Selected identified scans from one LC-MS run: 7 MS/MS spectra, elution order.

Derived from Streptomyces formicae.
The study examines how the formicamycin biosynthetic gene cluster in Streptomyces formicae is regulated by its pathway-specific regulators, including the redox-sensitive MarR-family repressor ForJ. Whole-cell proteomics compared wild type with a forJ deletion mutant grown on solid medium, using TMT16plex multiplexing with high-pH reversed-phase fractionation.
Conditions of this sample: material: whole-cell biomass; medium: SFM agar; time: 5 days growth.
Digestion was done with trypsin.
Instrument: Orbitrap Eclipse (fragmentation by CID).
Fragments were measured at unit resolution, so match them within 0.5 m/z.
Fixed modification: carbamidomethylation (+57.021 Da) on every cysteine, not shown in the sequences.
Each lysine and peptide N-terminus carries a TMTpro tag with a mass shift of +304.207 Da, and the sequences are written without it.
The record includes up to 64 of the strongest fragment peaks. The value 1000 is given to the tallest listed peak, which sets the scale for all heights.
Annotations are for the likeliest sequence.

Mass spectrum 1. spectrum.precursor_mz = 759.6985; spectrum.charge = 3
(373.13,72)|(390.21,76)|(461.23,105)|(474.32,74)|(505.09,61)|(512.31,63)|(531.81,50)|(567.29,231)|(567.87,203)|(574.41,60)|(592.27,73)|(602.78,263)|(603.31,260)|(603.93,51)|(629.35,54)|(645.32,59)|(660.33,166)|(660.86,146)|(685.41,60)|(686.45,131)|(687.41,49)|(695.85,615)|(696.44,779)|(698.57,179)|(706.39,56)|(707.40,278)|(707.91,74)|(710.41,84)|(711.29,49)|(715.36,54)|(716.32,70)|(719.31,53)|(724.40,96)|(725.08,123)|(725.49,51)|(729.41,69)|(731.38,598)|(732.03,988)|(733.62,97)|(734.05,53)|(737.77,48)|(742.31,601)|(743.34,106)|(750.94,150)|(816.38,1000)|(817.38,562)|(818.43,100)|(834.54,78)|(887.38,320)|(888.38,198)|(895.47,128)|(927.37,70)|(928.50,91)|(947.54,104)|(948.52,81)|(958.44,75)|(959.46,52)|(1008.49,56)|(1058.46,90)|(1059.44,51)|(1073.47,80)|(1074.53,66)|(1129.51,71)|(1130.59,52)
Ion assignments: 816.38 = y7 | 695.85 = b11^2+ | 731.38 = b12^2+ | 817.38 = y7 isotope | 887.38 = y8 | 602.78 = b9^2+ | 888.38 = y8 isotope | 660.33 = b10^2+ | 947.54 = b6 | 1073.47 = y10 | 834.54 = b5 | 958.44 = y9 | 1074.53 = y10 isotope | 719.31 = y6 | 959.46 = y9 isotope
Putative IDs:
- TEDLAIDAADAAPDENEGR 90%
Elemental formula: C87[13C]7H150N24[15N]2O39 | Theoretical neutral mass: 2276.0729 Da | Precursor error: +0.3 ppm | Explained intensity: 39% | Bonds covered: 7 of 18

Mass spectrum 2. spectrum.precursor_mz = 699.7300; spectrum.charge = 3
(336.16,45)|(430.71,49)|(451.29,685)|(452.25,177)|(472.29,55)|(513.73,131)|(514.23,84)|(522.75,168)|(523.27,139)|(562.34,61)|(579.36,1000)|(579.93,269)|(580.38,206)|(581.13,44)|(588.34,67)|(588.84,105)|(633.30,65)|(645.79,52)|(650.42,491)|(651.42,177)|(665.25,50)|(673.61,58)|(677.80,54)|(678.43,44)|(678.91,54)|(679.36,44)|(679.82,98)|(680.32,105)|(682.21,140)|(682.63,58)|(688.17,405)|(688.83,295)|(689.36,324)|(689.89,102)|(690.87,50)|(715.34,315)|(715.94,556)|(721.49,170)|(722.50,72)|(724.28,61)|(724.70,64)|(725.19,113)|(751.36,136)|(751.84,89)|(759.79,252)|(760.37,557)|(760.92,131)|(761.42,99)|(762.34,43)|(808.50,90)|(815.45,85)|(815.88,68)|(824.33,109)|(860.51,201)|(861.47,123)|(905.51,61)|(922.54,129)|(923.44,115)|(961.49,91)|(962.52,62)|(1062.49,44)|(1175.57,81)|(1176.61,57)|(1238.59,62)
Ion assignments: 579.36 = y2 | 451.29 = y1 | 760.37 = b13^2+ | 650.42 = y3 | 715.34 = b12-H2O^2+ | 688.83 = b11^2+ | 860.51 = b6 | 452.25 = y1 isotope | 651.42 = y3 isotope | 721.49 = y4 | 522.75 = b8-H2O^2+ | 922.54 = y6 | 861.47 = b6 isotope | 961.49 = b7 | 808.50 = y5 | 1175.57 = b9 | 722.50 = y4 isotope | 588.34 = b9^2+ | 633.30 = y3-NH3 | 962.52 = b7 isotope | 562.34 = y2-NH3 | 905.51 = y6-NH3 | 1176.61 = b9 isotope | 472.29 = b7-H2O^2+ | 1062.49 = b8
Putative IDs:
- EGGNVVTTLNSAAQK 99%
Elemental formula: C77[13C]14H155N21[15N]4O30 | Theoretical neutral mass: 2096.1723 Da | Precursor error: -2.0 ppm | Explained intensity: 53% | Bonds covered: 9 of 14

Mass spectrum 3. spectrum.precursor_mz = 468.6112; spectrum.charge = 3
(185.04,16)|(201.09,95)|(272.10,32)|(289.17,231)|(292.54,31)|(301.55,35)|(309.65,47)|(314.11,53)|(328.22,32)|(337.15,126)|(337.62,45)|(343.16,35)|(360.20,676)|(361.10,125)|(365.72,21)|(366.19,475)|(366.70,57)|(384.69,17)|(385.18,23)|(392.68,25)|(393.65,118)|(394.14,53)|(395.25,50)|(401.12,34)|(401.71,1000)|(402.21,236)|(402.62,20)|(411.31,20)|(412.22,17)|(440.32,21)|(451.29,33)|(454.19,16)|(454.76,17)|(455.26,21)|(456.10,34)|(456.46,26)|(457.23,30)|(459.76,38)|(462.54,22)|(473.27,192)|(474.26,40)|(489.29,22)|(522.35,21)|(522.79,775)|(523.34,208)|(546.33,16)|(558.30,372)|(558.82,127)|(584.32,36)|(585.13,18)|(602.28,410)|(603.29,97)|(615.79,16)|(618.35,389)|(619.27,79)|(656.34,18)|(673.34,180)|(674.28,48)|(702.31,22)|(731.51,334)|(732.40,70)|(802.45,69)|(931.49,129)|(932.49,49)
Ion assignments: 401.71 = b5^2+ | 522.79 = b7^2+ | 360.20 = y3 | 366.19 = b4^2+ | 602.28 = y5 | 618.35 = b3 | 558.30 = b8^2+ | 731.51 = b4 | 289.17 = y2 | 473.27 = y4 | 673.34 = y6 | 931.49 = b6 | 337.15 = y6^2+ | 361.10 = y3 isotope | 393.65 = y7^2+ | 603.29 = y5 isotope | 619.27 = b3 isotope | 732.40 = b4 isotope | 802.45 = b5 | 932.49 = b6 isotope | 674.28 = y6 isotope | 474.26 = y4 isotope | 584.32 = y5-H2O | 301.55 = y5^2+ | 343.16 = y3-NH3 | 272.10 = y2-NH3 | 392.68 = b5-H2O^2+ | 489.29 = b2 | 455.26 = y4-H2O | 585.13 = y5-H2O isotope
Putative IDs:
- ALEIAELANR 99%
Elemental formula: C55[13C]7H107N15[15N]2O19 | Theoretical neutral mass: 1402.8105 Da | Precursor error: +0.9 ppm | Explained intensity: 80% | Bonds covered: 7 of 9

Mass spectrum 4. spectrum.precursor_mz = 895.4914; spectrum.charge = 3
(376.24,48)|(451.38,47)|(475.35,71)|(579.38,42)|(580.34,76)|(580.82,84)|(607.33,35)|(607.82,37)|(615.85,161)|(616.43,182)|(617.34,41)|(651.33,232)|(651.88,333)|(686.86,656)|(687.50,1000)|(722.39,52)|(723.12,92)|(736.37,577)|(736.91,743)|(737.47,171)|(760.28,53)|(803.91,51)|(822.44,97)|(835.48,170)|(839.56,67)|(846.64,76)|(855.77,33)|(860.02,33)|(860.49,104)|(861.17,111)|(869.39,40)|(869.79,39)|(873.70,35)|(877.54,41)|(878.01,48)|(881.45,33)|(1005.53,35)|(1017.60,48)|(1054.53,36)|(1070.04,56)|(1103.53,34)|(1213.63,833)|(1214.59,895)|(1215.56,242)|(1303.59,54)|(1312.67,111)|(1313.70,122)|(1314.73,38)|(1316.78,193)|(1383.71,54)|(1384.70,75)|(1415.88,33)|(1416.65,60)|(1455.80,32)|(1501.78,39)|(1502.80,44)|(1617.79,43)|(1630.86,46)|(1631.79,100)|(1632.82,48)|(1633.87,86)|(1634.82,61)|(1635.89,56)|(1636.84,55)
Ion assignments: 1213.63 = y11 | 736.91 = b12^2+ | 686.86 = b11^2+ | 651.33 = b10^2+ | 615.85 = b9^2+ | 1312.67 = y12 | 580.82 = b8^2+ | 1383.71 = y13 | 376.24 = a1 | 607.33 = y11^2+
Putative IDs:
- VHYGLVADAAAVPDLDLLADSVR 90%
Elemental formula: C114[13C]7H195N29[15N]2O37 | Theoretical neutral mass: 2683.4506 Da | Precursor error: +0.7 ppm | Explained intensity: 32% | Bonds covered: 5 of 22

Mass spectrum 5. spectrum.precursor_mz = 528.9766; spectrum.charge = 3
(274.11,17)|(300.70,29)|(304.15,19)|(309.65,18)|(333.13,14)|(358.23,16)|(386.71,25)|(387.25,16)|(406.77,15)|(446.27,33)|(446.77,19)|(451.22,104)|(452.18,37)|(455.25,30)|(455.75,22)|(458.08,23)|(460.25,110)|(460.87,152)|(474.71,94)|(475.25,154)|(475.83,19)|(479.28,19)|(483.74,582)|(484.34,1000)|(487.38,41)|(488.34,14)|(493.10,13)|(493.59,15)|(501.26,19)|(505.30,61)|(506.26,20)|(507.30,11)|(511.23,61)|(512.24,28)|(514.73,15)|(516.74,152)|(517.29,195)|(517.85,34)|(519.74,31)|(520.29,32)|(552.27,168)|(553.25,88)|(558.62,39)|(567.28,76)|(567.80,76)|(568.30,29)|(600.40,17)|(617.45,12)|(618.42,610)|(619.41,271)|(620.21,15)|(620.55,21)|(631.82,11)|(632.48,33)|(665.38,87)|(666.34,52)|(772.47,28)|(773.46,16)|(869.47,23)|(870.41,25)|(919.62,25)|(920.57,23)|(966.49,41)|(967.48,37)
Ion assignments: 618.42 = b3 | 483.74 = y8^2+ | 619.41 = b3 isotope | 517.29 = b7^2+ | 552.27 = y4 | 460.25 = b6^2+ | 451.22 = y3 | 474.71 = y8-H2O^2+ | 665.38 = y5 | 505.30 = b2 | 487.38 = b2-H2O | 966.49 = y8 | 452.18 = y3 isotope | 772.47 = b5 | 919.62 = b6 | 386.71 = b5^2+ | 869.47 = y7 | 506.26 = b2 isotope | 773.46 = b5 isotope | 488.34 = b2-H2O isotope
Putative IDs:
- VTIPGFLTFER selected as M+1 90%
- AELPGPARQSVR 5%
Elemental formula: C69[13C]7H119N15[15N]2O19 | Theoretical neutral mass: 1582.9044 Da | Explained intensity: 50% | Bonds covered: 7 of 10

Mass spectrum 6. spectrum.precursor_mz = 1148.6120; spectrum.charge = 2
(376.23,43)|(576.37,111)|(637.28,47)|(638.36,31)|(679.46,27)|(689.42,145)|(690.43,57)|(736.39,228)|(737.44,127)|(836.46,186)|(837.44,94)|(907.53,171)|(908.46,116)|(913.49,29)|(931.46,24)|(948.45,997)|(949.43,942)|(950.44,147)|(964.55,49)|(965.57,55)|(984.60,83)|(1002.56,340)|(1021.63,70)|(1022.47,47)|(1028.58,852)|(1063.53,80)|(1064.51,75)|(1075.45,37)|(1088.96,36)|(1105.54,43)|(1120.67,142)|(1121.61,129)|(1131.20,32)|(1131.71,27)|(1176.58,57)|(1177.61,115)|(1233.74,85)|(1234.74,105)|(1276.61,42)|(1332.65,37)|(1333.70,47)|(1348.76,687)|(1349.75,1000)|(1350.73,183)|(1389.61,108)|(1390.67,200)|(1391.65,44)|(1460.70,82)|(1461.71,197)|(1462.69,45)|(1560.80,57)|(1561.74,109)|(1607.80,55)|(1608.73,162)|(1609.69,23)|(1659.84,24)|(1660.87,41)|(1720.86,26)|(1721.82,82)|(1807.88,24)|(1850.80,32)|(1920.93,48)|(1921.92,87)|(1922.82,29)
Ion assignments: 948.45 = y8 | 1348.76 = b11 | 736.39 = y6 | 836.46 = b5 | 907.53 = b6 | 689.42 = b4 | 1120.67 = b9 | 737.44 = y6 isotope | 908.46 = b6 isotope | 576.37 = b3 | 1389.61 = y13 | 837.44 = b5 isotope | 1233.74 = b10 | 1460.70 = y14 | 1063.53 = y9 | 1021.63 = b8 | 1176.58 = y10 | 690.43 = b4 isotope | 1560.80 = b13 | 1607.80 = y15 | 964.55 = b7 | 1920.93 = y18 | 1022.47 = b8 isotope | 637.28 = y5 | 376.23 = b1 | 1332.65 = y12 | 1720.86 = y16 | 1659.84 = b14 | 931.46 = y8-NH3
Putative IDs:
- AAELFAGGVLDPDVFISDR 99%
Elemental formula: C98[13C]7H163N23[15N]2O32 | Theoretical neutral mass: 2295.2072 Da | Precursor error: +1.0 ppm | Explained intensity: 42% | Bonds covered: 12 of 18

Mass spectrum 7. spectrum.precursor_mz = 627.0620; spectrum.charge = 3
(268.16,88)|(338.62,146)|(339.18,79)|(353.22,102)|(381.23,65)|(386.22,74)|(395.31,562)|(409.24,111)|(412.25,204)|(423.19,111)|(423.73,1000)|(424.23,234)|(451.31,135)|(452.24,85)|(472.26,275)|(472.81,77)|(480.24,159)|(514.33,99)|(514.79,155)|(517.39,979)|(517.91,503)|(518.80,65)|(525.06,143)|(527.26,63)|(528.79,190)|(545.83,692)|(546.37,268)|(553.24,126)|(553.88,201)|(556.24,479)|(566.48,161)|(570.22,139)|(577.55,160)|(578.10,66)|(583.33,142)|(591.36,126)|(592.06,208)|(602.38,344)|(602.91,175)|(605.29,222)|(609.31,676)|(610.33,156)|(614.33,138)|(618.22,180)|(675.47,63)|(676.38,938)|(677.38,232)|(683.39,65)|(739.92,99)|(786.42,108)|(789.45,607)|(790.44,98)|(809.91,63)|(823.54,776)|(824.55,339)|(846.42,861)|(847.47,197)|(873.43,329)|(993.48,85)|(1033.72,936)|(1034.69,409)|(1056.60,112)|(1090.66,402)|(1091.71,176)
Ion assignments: 517.39 = y9^2+ | 676.38 = b4 | 1033.72 = y9 | 846.42 = b6 | 823.54 = y7 | 545.83 = y10^2+ | 789.45 = b5 | 1034.69 = y9 isotope | 1090.66 = y10 | 602.38 = y11^2+ | 824.55 = y7 isotope | 472.26 = b7^2+ | 677.38 = b4 isotope | 605.29 = b3 | 412.25 = y7^2+ | 847.47 = b6 isotope | 528.79 = b8^2+ | 1091.71 = y10 isotope | 577.55 = b9^2+ | 1056.60 = b8 | 514.33 = y4 | 739.92 = b12^2+ | 790.44 = b5 isotope | 683.39 = b11^2+
Putative IDs:
- DQGALGPLPLVLLLR 90%
Elemental formula: C81[13C]7H152N20[15N]2O22 | Theoretical neutral mass: 1878.1627 Da | Precursor error: +0.8 ppm | Explained intensity: 55% | Bonds covered: 9 of 14